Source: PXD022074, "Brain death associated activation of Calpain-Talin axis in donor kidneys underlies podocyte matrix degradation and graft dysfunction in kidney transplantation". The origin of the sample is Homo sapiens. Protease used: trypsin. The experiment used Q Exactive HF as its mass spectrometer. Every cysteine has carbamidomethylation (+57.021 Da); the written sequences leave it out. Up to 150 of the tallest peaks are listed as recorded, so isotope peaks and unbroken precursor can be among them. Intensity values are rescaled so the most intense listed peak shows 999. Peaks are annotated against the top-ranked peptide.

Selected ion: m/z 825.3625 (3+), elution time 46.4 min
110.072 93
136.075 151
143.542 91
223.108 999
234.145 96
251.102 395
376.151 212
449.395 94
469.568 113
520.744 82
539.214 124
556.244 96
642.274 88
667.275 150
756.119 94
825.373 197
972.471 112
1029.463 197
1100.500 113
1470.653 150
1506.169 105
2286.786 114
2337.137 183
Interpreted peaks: 223.11 -> a2, 251.10 -> b2, 1029.46 -> y9, 136.08 -> Imm-Y, 1470.65 -> y13, 539.21 -> int(PYDY), 1100.50 -> y10, 972.47 -> y8, 234.15 -> y2, 110.07 -> Imm-H
Best hit: SYSPYDYQPCLAGPNQDFHSK
Confidence: strong
Molecular formula: C110H152N28O36S | Precursor mass error: +0.5 ppm | Bond coverage: 6 of 20 | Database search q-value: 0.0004 | Organism: Homo sapiens